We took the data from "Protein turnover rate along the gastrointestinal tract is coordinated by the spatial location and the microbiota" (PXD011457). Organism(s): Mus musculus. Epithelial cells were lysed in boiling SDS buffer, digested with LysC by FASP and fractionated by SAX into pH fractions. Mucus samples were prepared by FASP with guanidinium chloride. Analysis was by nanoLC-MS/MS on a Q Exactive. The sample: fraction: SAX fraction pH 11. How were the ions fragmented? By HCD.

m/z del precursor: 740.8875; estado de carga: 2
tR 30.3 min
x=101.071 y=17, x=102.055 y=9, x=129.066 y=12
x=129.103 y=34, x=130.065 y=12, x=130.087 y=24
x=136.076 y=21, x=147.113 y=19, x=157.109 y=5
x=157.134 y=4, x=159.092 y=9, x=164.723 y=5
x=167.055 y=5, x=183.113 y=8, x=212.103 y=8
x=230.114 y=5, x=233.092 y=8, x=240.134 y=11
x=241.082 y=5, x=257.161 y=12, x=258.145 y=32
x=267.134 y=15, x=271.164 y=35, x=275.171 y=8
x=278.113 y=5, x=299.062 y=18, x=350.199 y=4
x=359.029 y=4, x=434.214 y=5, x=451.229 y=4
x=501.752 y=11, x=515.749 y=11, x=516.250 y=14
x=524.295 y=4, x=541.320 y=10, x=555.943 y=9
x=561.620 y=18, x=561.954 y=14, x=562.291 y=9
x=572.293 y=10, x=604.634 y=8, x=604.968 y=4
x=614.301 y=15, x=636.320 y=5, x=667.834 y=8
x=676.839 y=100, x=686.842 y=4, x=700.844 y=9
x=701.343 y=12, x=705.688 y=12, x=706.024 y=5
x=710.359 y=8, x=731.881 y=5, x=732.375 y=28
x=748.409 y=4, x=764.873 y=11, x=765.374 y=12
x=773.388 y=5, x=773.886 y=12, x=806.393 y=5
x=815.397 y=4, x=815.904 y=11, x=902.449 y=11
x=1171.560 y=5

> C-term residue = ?
The residue is lysine (K).

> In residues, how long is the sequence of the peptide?
A total of 11 residues.

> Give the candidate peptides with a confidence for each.
* YNRISREWTQK (confident)

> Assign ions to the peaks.
Q immonium at 101.071 | E immonium at 102.055 | y1-H2O at 129.103 | y1-NH3 at 130.087 | Y immonium at 136.076 | y1 at 147.113 | W immonium at 159.092 | y2-H2O at 257.161 | y2-NH3 at 258.145 | y2 at 275.171 | b2 at 278.113 | b3 at 434.214 | b10++ at 667.834 | parent-H2O++ at 731.881 | parent-NH3++ at 732.375 | b7-NH3 at 902.449

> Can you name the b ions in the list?
b2, b3 and b10.

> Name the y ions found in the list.
y1 and y2.

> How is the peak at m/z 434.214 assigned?
Identity of m/z 434.214: b3 - the first 3 residues (YNR), charge 1+.